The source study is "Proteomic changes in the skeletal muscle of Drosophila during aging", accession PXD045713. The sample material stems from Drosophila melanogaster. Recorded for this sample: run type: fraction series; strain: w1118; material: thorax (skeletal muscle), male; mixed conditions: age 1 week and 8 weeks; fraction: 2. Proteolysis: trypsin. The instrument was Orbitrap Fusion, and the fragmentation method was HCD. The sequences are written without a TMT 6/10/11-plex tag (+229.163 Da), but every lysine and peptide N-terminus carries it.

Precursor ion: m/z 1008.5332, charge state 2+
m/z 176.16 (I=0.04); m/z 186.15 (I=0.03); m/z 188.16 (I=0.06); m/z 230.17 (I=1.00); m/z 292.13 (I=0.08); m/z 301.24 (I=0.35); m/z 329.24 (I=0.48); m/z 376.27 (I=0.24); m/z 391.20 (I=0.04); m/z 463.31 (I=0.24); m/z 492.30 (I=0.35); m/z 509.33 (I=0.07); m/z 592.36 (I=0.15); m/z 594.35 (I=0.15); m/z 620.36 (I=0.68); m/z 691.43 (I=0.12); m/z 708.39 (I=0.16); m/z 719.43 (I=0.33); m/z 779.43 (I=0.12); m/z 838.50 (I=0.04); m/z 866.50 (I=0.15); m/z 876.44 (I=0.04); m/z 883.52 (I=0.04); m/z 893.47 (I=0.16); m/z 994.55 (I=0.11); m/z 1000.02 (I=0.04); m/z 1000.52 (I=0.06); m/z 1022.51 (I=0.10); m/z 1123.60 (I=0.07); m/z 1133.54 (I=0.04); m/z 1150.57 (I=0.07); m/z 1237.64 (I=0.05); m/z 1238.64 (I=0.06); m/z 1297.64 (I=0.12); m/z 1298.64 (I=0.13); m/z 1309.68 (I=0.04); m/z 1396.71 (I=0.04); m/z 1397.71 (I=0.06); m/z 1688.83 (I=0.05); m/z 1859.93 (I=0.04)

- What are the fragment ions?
  376.27,y1+ +K
463.31,y2+ +S
594.35,y3+ +M
708.39,y4+ +N
779.43,y5+ +A
893.47,y6+ +N
1022.51,y7+ +E
1150.57,y8+ +Q
1297.64,y9+ +F
1396.71,y10+ +V
329.24,b1+ +V
492.30,b2+ +Y
620.36,b3+ +Q
719.43,b4+ +V
866.50,b5+ +F
994.55,b6+ +Q
1123.60,b7+ +E
1237.64,b8+ +N
876.44,y6-NH3+
1133.54,y8-NH3+
301.24,a1+
592.36,a3+
691.43,a4+
838.50,a5+
1000.02,prec-NH3++
292.13,internal-YQ
391.20,internal-YQV
230.17,intact tag
1000.52,prec-NH3++ isotope
1238.64,b8+ isotope
1298.64,y9+ isotope
1397.71,y10+ isotope

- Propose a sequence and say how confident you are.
  #1 VYQVFQENANMSK	very high

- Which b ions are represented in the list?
  b1, b2, b3, b4, b5, b6, b7 and b8.

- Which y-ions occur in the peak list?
  y1, y2, y3, y4, y5, y6, y7, y8, y9 and y10.